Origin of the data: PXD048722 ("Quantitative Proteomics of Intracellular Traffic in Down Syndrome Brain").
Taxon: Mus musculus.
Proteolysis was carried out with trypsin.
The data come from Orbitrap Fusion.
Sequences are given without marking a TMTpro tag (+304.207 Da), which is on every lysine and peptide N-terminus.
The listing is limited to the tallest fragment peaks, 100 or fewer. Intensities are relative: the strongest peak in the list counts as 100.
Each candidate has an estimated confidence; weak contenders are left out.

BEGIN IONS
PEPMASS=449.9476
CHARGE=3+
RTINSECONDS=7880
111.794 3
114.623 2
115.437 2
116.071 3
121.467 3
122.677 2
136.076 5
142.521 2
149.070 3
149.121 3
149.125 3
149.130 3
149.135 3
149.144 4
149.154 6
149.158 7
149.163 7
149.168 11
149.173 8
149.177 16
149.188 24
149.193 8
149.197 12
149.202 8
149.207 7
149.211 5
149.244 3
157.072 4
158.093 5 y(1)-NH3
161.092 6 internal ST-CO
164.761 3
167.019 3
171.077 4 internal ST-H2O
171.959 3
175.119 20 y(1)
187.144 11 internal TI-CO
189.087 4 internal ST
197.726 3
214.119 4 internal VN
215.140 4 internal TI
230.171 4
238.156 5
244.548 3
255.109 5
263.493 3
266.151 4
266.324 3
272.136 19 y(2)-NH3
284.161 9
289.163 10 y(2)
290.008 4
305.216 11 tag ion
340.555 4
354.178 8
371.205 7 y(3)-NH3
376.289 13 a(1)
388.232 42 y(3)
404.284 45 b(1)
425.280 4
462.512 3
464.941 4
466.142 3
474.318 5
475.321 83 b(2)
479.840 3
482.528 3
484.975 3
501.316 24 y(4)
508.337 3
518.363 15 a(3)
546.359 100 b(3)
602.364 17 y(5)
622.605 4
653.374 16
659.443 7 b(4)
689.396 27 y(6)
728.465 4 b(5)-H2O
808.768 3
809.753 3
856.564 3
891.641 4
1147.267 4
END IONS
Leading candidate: VAAISTIVNR
Reliability: 99%
Modified residues: only the fixed ones
Theoretical neutral mass: 1346.8206 Da
Error: +0.2 ppm
Protein: Calcium-independent phospholipase A2-gamma (Pnpla8, Q8K1N1)
Residues: 556-565
Neutral mass: 1346.821 Da
Residues whose order the peaks leave open: none